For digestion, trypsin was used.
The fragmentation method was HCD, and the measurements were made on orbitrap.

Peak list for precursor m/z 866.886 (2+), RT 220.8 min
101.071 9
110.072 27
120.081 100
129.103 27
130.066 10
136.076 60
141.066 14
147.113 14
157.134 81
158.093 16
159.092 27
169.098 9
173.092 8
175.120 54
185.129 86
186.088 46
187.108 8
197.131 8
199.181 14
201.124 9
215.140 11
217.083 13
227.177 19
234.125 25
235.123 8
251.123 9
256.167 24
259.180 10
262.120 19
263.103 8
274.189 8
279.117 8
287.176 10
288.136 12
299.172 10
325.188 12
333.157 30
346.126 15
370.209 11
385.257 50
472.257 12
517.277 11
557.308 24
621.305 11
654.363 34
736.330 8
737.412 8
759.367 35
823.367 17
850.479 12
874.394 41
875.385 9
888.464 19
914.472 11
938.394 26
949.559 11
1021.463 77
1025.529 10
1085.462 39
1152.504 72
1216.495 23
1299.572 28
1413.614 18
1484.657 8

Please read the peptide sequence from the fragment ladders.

Precursor at m/z 866.886 and 2+, hence neutral mass 1731.757 Da.

y series, read from the C-terminus, beginning at water plus a proton (19.018):
y1 175.120: +156.102 = R
y2 274.189: +99.069 = V
y 621.305: +347.116 = unidentified residues
y 736.330: +115.025 = D
y 823.367: +87.037 = S
y 938.394: +115.027 = D
y 1085.462: +147.068 = F
y 1216.495: +131.033 = M
The last y ion falls 516.27 short of MH+, which corresponds to unidentified residues

b series, reading in from the N-terminus, initial value a proton (1.007):
b2 185.129: +184.122 = a gap that fits A + L/I (order open)
b3 256.167: +71.038 = A
b4 370.209: +114.042 = N
b5 517.277: +147.068 = F

Partial sequence: <gap 184.122>ANFMFDSD<gap 347.116>VR.

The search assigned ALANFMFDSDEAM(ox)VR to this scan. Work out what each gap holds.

184.122 Da is AL, whose residues add up to 184.121.
347.116 Da is EAM(ox), whose residues add up to 347.115.
The peptide's calculated mass is 1731.760 Da.

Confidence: 99%
Annotated peaks: 120.08 imm. F | 157.13 a2 | 158.09 y1-NH3 | 175.12 y1 | 185.13 b2 | 256.17 b3 | 274.19 y2 | 299.17 LAN internal | 333.16 ANF internal | 370.21 b4 | 517.28 b5 | 557.31 y5-CH4SO | 621.31 y5 | 736.33 y6 | 759.37 y7-CH4SO | 823.37 y7 | 874.39 y8-CH4SO | 938.39 y8 | 1021.46 y9-CH4SO | 1085.46 y9 | 1152.50 y10-CH4SO | 1216.50 y10 | 1299.57 y11-CH4SO | 1413.61 y12-CH4SO | 1484.66 y13-CH4SO